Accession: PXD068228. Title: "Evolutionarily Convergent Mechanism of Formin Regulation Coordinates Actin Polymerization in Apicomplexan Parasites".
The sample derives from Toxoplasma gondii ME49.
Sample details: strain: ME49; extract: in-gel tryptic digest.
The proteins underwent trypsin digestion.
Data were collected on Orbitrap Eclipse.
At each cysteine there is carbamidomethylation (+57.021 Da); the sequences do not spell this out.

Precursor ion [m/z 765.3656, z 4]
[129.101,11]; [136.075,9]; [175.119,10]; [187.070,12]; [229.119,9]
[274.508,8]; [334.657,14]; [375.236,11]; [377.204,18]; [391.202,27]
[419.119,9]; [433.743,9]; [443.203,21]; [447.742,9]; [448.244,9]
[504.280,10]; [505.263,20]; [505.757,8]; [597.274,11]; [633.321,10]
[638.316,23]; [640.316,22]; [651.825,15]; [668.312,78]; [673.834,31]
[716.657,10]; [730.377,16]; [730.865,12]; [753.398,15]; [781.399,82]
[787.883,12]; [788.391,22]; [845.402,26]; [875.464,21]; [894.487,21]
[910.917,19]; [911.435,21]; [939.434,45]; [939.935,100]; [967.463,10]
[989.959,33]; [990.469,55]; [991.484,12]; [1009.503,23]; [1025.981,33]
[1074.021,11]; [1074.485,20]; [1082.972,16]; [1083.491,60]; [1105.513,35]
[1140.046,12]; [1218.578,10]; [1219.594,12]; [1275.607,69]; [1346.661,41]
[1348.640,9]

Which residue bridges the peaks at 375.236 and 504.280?
The match is glutamate (E): gap 129.044, residue mass 129.043.

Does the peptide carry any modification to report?
Modifications to report: none.

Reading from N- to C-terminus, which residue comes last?
Arginine, R.

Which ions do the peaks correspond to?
{"y1 +R": 175.119, "y3 +SI": 375.236, "y4 +E": 504.280, "y5 +E": 633.321, "y7 +NK": 875.464, "y8 +D": 990.469, "y9 +D": 1105.513, "y10 +L": 1218.578, "y11 +G": 1275.607, "y11 2+": 638.316, "y12 +A": 1346.661, "y12 2+": 673.834, "y13 2+ +L": 730.377, "y14 2+ +D": 787.883, "y15 2+ +D": 845.402, "y16 2+ +M": 910.917, "y17 2+ +G": 939.434, "y18 2+ +T": 989.959, "y20 2+ +DA": 1082.972, "b4": 443.203, "b6 +PG": 597.274, "b7 +A": 668.312, "b7 2+": 334.657, "b8 +L": 781.399, "b8 2+": 391.202, "b9 +L": 894.487, "b9 2+": 447.742, "b10 +D": 1009.503, "b10 2+": 505.263, "y20-NH3 2+": 1074.485, "b10-H2O": 991.484, "b21-H2O 2+": 1025.981, "b22-H2O 2+": 1083.491, "a7": 640.316, "a8": 753.398, "internal DA": 187.070, "internal LD": 229.119, "b9 2+ isotope": 448.244, "y14 2+ isotope": 788.391, "y17 2+ isotope": 939.935}

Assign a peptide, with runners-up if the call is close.
* GNRDPGALLDATGMDDLAGLDDNKEESIR, almost certain

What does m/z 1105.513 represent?
m/z 1105.513: y9, the last 9 residues (DDNKEESIR), charge 1+.

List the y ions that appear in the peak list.
y1, y3, y4, y5, y7, y8, y9, y10, y11, y12, y13, y14, y15, y16, y17, y18 and y20.